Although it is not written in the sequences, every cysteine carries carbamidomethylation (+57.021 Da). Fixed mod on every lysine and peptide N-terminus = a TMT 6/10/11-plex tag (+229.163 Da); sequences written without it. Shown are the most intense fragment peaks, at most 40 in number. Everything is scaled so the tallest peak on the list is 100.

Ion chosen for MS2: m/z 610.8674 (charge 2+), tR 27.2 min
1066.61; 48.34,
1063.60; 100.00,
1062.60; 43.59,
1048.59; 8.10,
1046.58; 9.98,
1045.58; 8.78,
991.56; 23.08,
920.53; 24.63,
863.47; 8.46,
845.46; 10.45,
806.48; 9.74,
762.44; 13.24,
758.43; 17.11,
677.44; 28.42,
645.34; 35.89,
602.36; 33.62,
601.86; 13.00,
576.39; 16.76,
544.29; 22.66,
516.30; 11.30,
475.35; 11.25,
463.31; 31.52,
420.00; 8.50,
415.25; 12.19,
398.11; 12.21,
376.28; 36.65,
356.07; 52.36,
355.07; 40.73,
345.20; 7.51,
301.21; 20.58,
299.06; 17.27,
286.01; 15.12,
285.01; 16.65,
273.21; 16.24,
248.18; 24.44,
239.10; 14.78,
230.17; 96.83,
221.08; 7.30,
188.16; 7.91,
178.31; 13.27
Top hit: ANETISK [0.99]
Modified residues: only the fixed ones | Elemental formula: C47[13C]8H95N11[15N]2O17 | Error: +2.0 ppm | Share of listed intensity explained: 46% | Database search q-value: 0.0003 | Neutral mass: 1219.720 Da | Residues whose order the peaks leave open: none
Ion assignments:
1066.61; 48.34 n/a,
1063.60; 100.00 n/a,
1062.60; 43.59 n/a,
1048.59; 8.10 n/a,
1046.58; 9.98 n/a,
1045.58; 8.78 n/a,
991.56; 23.08 n/a,
920.53; 24.63 y6,
863.47; 8.46 n/a,
845.46; 10.45 b6,
806.48; 9.74 y5,
762.44; 13.24 n/a,
758.43; 17.11 b5,
677.44; 28.42 y4,
645.34; 35.89 b4,
602.36; 33.62 parent-NH3++,
601.86; 13.00 parent-H2O++,
576.39; 16.76 y3,
544.29; 22.66 b3,
516.30; 11.30 a3,
475.35; 11.25 n/a,
463.31; 31.52 y2,
420.00; 8.50 n/a,
415.25; 12.19 b2,
398.11; 12.21 n/a,
376.28; 36.65 y1,
356.07; 52.36 n/a,
355.07; 40.73 n/a,
345.20; 7.51 n/a,
301.21; 20.58 b1,
299.06; 17.27 n/a,
286.01; 15.12 n/a,
285.01; 16.65 n/a,
273.21; 16.24 a1,
248.18; 24.44 n/a,
239.10; 14.78 n/a,
230.17; 96.83 whole tag,
221.08; 7.30 n/a,
188.16; 7.91 n/a,
178.31; 13.27 n/a

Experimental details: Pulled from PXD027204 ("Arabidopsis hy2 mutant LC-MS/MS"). The sample was obtained from Arabidopsis thaliana. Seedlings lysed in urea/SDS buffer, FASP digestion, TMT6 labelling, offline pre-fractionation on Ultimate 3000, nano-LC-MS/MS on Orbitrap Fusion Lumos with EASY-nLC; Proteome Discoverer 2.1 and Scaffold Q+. Conditions of this sample: strain: Col-4; material: seedlings; genotype: wild type; medium: half-strength Murashige and Skoog, 1% sucrose, agar; fraction: 5. Protein cleavage by trypsin. Spectra were acquired by HCD fragmentation; the instrument was Orbitrap Fusion Lumos.